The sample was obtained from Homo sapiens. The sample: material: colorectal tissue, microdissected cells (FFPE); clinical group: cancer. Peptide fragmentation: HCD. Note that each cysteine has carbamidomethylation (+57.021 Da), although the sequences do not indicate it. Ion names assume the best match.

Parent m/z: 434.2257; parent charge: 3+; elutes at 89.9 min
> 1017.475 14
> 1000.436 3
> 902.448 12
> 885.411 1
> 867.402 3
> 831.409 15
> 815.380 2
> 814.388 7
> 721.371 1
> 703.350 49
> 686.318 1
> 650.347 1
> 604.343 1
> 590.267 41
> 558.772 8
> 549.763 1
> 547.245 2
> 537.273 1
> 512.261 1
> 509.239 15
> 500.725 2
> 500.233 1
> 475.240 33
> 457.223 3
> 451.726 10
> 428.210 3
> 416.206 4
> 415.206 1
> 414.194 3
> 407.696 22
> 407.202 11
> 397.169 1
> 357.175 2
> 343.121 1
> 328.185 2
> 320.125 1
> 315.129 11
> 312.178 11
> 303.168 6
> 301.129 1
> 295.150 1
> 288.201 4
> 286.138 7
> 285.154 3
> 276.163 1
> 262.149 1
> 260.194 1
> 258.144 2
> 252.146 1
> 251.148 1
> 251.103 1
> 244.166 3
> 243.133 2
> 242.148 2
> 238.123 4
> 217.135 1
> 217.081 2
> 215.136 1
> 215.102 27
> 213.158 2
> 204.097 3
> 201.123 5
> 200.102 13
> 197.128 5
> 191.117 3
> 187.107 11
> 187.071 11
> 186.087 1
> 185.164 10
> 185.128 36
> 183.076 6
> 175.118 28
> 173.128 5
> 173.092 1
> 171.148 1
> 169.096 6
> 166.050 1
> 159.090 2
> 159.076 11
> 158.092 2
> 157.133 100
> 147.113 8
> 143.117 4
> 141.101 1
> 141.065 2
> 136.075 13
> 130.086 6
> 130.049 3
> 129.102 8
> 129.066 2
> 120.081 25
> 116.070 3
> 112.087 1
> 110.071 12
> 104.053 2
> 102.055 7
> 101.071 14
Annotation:
- y1, 175.12
- y2, 312.18
- y3, 475.24
- y3++, 238.12
- y4, 590.27
- y5, 703.35
- y6, 831.41
- y6++, 416.21
- y7, 902.45
- y7++, 451.73
- y8, 1017.48
- y8++, 509.24
- y9++, 558.77
- b2, 185.13
- y1-NH3, 158.09
- y2-NH3, 295.15
- y5-NH3, 686.32
- y6-NH3, 814.39
- y6-H2O++, 407.20
- y6-NH3++, 407.70
- y7-NH3, 885.41
- y8-NH3, 1000.44
- y8-H2O++, 500.23
- y8-NH3++, 500.73
- y9-H2O++, 549.76
- a2, 157.13
- internal DA-CO, 159.08
- internal LV-CO, 185.16
- internal DA, 187.07
- internal VD-CO, 187.11
- internal AQ, 200.10
- internal LV, 213.16
- internal VD, 215.10
- internal QL, 242.15
- internal VDA, 286.14
- internal YH, 301.13
- internal DAQ, 315.13
- internal LVD, 328.19
- internal QLD, 357.18
- internal VDAQ, 414.19
- internal DAQL, 428.21
- imm(Q), 101.07
- imm(H), 110.07
- imm(R-NH3), 112.09
- imm(Y), 136.08
Peptide: ALVDAQLDYHR
Match confidence: 99%
Molecular formula: C57H89N17O18 | Mass error: -1.4 ppm | Share of listed intensity explained: 79% | Precursor neutral mass: 1299.655 Da | Residues the ladder does not order: A1-L2